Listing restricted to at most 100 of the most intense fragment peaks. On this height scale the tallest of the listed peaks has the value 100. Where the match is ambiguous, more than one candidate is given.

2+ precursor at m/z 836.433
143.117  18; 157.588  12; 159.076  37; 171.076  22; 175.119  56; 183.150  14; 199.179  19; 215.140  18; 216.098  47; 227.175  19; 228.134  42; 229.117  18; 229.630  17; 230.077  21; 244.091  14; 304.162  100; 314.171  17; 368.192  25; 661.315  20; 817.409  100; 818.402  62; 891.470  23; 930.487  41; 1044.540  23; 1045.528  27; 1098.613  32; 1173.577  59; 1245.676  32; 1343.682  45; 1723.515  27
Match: TGGLGLENIGVELDER (99%)
Formula: C70H118N20O27
Share of listed intensity explained: 62%
Bonds covered: 10 of 15
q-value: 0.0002
Protein: Dihydrolipoyl dehydrogenase (MMYC01_204952, A0A175W4E2)
Observed mass: 1670.851 Da
Peptide ends: one end was not made by the enzyme
Explained peaks:
175.119 y1
304.162 y2
661.315 y5
817.409 y7
930.487 y8
1044.540 y9
1173.577 y10
1343.682 y12
159.076 b2
216.098 b3
368.192 b5-H2O
228.134 internal NI
229.117 internal VE
244.091 internal EN

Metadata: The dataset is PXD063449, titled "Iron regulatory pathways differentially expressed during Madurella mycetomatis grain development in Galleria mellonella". Sample species: Madurella mycetomatis. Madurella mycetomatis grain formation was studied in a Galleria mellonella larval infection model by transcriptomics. Conditions of this sample: strain: MM55; material: mycelia; treatment: iron limitation; time: 7 days; medium: iron-deplete yeast nitrogen base with glucose and glutamine, pH 6.5; extract: SDS lysate, FASP tryptic digest. The digestion used trypsin. Instrument = Q Exactive; fragmentation = HCD.